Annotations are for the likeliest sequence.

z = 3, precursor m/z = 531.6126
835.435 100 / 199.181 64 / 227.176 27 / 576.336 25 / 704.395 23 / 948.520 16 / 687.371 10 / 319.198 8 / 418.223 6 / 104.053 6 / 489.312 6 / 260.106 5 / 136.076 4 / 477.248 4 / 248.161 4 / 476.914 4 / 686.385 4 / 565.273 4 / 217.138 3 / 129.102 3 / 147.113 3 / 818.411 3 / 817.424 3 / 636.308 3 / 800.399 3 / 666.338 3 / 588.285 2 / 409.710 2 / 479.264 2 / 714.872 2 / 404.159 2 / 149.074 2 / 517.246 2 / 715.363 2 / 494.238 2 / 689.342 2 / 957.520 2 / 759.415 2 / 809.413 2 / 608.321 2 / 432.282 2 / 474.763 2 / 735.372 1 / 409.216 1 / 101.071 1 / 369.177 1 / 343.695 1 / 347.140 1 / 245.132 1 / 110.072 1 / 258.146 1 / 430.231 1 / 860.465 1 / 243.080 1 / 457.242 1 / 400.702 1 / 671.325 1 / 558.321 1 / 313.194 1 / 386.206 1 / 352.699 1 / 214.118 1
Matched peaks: {"y_1 +K": 147.113, "y_7": 759.415, "y_8 +T": 860.465, "y_9 +P": 957.520, "y_9++": 479.264, "b_5": 494.238, "b_6 +A": 565.273, "b_7 +A": 636.308, "y_1-H2O": 129.102, "Imm-H": 110.072}
Call: HEGAVAAPTAGLHFSK
Reliability: 90%
Other candidates: none found
Elemental formula: C71H109N21O21
Calculated monoisotopic mass: 1591.8107 Da
Error: +3.3 ppm
Bond coverage: 6 of 15
Organism: Cellulophaga lytica
Apparently also in the isolation window: IIMQSGIATK/2 at m/z 531.31, with b_2 227.176, y_2 248.161, y_3 319.198, y_4 432.282, y_6 576.336, y_7 704.395, y_8 835.435, y_9 948.520

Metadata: The study covers Cellulophaga lytica and Pseudosulfitobacter pseudonitzschiae. Sample conditions: material: cells from agar colonies; medium: RMAR agar (1.2% agar). Proteins were subjected to digestion with trypsin. MS2 spectra: HCD, acquired on Orbitrap Exploris 480.